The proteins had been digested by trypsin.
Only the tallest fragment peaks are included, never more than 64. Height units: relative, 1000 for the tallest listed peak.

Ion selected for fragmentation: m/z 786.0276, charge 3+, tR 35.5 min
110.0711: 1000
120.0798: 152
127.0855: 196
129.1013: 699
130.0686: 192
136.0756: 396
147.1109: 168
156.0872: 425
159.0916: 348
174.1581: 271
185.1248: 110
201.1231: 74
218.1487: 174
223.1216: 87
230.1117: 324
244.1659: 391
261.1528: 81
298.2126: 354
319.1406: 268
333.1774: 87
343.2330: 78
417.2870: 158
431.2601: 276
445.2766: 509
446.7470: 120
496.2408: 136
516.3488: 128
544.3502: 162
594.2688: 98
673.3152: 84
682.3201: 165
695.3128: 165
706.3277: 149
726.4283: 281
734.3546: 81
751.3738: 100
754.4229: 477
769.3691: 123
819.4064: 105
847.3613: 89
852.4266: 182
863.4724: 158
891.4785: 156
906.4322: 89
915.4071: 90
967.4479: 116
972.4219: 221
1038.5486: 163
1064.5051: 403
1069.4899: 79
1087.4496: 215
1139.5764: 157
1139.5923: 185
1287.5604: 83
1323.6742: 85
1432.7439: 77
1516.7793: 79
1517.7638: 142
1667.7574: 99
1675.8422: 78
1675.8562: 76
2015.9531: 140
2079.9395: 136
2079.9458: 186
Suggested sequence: GPSQAQHISYSLDGGYTFQHY
Match probability: 99%
Modified residues: none | Formula: C106H146N28O34 | Theoretical neutral mass: 2355.0556 Da | Mass error: +2.3 ppm | Bond coverage: 10 of 20 | Observed mass: 2355.061 Da | Order taken from the database: G1-H7, S11-L12, G15-Y16, F18-Q19, H20-Y21
Annotation: 110.07: immonium H; 120.08: immonium F; 127.09: a2+; 136.08: immonium Y; 319.14: y2+; 594.27: y4+; 695.31: y5+; 706.33: b7+; 819.41: b8+; 906.43: b9+; 915.41: y7+; 972.42: y8+; 1069.49: b10+; 1087.45: y9+; 1287.56: y11+